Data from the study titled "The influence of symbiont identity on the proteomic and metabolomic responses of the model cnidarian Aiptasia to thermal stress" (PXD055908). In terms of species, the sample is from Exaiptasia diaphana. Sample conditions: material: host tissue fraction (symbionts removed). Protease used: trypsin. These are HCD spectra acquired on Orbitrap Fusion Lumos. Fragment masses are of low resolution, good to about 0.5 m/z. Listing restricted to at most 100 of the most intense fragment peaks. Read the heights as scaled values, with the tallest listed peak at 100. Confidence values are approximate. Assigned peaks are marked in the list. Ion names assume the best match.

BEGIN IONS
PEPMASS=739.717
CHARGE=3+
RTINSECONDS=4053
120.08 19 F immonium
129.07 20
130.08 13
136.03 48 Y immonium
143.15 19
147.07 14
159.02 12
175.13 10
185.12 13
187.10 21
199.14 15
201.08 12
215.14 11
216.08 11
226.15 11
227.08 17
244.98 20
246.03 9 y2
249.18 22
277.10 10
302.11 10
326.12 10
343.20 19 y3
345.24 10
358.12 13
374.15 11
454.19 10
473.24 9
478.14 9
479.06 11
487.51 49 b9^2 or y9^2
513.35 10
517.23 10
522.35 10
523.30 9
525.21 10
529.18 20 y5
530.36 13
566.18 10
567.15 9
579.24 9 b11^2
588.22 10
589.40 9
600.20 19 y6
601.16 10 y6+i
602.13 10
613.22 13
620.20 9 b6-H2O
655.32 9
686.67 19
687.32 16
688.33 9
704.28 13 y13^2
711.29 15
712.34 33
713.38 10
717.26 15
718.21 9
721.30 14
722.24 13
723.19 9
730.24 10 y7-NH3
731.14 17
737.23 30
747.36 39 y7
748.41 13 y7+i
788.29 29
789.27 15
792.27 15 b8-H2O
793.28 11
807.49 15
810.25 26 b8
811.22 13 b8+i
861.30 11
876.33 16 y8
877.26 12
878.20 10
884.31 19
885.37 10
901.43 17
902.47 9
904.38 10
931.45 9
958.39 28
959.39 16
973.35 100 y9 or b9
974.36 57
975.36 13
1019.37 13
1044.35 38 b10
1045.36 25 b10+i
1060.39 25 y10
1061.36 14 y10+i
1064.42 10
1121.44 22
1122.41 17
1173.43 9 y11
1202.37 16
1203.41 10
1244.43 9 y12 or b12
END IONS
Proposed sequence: NSVHSLTAYALSPEFASVPAR - confident, 99%
Modifications: none | Chemical formula: C99H153N27O31 | Theoretical neutral mass: 2216.1226 Da | Matched intensity: 35% | Bond coverage: 9 of 20 | Protein match: Talin (A0A913YQ65) | Position in protein: 1589-1609 | Taxon: Exaiptasia diaphana